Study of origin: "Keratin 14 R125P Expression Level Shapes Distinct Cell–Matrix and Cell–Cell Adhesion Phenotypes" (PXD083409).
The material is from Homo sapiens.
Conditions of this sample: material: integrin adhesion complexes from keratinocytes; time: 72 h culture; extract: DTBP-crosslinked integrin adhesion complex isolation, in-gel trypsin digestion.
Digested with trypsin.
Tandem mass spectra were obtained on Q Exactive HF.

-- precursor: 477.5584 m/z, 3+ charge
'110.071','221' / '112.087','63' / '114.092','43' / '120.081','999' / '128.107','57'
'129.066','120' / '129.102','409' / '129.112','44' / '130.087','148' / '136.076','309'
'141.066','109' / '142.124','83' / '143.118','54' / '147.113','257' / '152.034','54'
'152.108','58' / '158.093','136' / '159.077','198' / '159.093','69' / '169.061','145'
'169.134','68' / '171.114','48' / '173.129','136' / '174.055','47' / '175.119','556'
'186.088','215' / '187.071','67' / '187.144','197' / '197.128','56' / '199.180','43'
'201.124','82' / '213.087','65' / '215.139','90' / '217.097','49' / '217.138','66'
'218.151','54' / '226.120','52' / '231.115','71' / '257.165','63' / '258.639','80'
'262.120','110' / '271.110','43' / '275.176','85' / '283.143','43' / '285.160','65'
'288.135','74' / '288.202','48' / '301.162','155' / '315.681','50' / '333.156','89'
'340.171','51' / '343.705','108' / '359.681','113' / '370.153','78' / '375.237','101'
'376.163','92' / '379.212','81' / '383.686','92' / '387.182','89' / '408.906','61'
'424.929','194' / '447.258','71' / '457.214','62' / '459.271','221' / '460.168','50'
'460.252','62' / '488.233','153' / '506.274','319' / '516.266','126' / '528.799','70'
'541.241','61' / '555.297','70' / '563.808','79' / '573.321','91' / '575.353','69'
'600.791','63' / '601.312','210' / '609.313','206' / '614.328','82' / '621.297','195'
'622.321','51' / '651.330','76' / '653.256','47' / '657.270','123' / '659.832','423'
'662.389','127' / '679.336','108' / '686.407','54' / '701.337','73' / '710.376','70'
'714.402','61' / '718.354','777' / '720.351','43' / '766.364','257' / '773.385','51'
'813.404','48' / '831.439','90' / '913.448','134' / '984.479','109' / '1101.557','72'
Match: GQFNAFSYH[Carbamidomethyl]FR [low, 60%]
Fragment assignments:
- imm. H, 110.071
- imm. R-NH3, 112.087
- imm. F, 120.081
- imm. R, 129.112
- imm. Y, 136.076
- a2, 158.093
- b2-NH3, 169.061
- y1, 175.119
- b2, 186.088
- y3 2+, 258.639
- b3, 333.156
- y4 2+, 340.171
- y5 2+, 383.686
- y6 2+, 457.214
- y3, 516.266
- y8-NH3 2+, 541.241
- y4, 679.336
- y5, 766.364
- y6, 913.448
- y7, 984.479